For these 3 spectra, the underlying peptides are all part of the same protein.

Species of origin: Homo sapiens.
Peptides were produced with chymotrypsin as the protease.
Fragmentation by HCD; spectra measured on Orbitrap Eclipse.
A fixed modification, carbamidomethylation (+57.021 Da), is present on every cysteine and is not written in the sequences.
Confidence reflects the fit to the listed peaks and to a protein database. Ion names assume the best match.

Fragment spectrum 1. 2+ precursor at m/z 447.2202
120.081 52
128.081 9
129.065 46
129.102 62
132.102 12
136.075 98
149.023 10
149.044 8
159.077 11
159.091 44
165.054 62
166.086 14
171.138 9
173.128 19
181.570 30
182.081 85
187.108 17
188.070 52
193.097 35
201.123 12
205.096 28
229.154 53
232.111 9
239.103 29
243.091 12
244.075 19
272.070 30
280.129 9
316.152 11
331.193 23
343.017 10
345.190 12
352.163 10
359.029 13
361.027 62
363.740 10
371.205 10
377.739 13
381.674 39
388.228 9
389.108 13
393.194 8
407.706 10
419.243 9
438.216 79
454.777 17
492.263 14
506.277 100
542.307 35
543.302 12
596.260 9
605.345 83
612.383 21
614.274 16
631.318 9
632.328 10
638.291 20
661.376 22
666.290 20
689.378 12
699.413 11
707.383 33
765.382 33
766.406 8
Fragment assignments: 132.102 is y1 | 272.070 is b2-NH3 | 316.152 is b5++ | 381.674 is b6++ | 419.243 is y3 | 438.216 is precursor-H2O++ | 506.277 is y4 | 605.345 is y5 | 614.274 is b5-NH3 | 765.382 is y6
Candidate: QCVSRML [firm, 99%]

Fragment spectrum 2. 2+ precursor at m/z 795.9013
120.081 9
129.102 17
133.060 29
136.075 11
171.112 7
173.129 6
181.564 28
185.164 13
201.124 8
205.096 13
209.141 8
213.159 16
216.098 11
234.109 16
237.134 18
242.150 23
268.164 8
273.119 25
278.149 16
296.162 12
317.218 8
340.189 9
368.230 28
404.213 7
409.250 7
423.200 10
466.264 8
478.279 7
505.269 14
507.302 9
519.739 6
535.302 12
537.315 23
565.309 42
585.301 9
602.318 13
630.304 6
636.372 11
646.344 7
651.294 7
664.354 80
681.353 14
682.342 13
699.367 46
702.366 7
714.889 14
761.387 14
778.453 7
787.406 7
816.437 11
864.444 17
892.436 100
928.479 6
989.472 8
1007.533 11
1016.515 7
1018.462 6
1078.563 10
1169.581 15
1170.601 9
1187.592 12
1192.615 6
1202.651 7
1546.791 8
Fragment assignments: 133.060 is y1 | 171.112 is int. LG | 216.098 is y2-H2O | 234.109 is y2 | 242.150 is b2 | 273.119 is y3-H2O | 278.149 is int. PPT-H2O | 296.162 is int. PPT | 404.213 is y4 | 423.200 is int. VGHE | 466.264 is int. PPTLG | 505.269 is y5 | 507.302 is a5 | 535.302 is b5 | 585.301 is b11-H2O++ | 602.318 is y6 | 664.354 is b6 | 681.353 is y7-H2O | 682.342 is y7-NH3 | 699.367 is y7 | 761.387 is b7 | 864.444 is a8 | 892.436 is b8 | 989.472 is b9 | 1169.581 is b11-H2O | 1187.592 is b11
Candidate: IQVGHEPMPPTLGTN [firm, 98%]

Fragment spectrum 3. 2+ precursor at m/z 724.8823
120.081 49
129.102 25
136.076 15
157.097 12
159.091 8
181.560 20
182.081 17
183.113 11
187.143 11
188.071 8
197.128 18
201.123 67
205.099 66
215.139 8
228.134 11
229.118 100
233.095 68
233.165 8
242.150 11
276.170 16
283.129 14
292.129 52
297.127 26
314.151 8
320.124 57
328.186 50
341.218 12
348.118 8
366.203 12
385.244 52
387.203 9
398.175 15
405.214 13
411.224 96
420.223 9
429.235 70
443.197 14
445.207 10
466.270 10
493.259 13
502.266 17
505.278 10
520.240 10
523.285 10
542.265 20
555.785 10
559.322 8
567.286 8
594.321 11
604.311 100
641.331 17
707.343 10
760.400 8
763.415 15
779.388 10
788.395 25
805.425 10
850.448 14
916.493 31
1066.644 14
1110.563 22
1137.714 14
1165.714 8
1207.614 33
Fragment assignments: 120.081 is F immonium | 136.076 is Y immonium | 159.091 is W immonium | 205.099 is y1 | 242.150 is b3 | 292.129 is y2 | 420.223 is y3 | 445.207 is int. PPYS | 542.265 is int. PPYSP | 555.785 is y9++ | 559.322 is int. PVFKS | 604.311 is y10++ | 641.331 is int. PPYSPV | 763.415 is y6 | 850.448 is y7 | 1110.563 is y9 | 1207.614 is y10
Candidate: AGLPPYSPVFKSW [firm, 99%]

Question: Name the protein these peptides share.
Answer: Mitochondrial carrier homolog 1 (MTCH1, Q9NZJ7).

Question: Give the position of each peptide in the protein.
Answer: IQVGHEPMPPTLGTN (106-120), QCVSRML (205-211), AGLPPYSPVFKSW (344-356).

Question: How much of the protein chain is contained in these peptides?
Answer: Covered: 35 of 389 residues = 9%.